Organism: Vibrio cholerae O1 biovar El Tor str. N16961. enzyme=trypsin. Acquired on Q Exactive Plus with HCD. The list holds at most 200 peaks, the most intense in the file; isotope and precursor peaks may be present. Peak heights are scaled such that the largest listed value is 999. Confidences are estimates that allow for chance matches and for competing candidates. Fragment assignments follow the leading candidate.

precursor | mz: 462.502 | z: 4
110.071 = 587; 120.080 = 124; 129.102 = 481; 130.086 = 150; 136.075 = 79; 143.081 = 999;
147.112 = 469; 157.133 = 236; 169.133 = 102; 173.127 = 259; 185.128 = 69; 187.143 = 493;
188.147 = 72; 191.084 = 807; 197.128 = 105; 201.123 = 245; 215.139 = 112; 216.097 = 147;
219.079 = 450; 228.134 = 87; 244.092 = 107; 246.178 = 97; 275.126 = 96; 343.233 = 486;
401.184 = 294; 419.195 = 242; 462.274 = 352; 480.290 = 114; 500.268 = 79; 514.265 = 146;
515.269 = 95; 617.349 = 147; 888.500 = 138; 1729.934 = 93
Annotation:
y1 147.112
y2 246.178
y3 343.233
y4 480.290
y5 617.349
y8 888.500
b2 219.079
b4 419.195
y1-H2O 129.102
y1-NH3 130.086
y9-H2O++ 500.268
b4-H2O 401.184
b5-H2O 514.265
a2 191.084
IA-CO internal 157.133
PV-CO internal 169.133
VT-CO internal 173.127
IA internal 185.128
TI-CO internal 187.143
PV internal 197.128
VT internal 201.123
TI internal 215.139
NE-CO internal 216.097
LN internal 228.134
NE internal 244.092
HH internal 275.126
H immonium 110.071
TI-CO internal isotope 188.147
b5-H2O isotope 515.269
Putative peptide: SMVTIALNEGTLHHPVK
Certainty: almost certain
Modified residues: none | Intensity explained: 81% | Backbone bonds with an ion: 8 of 16 | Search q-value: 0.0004 | From protein: Small ribosomal subunit protein uS5 (rpsE, Q9KP01)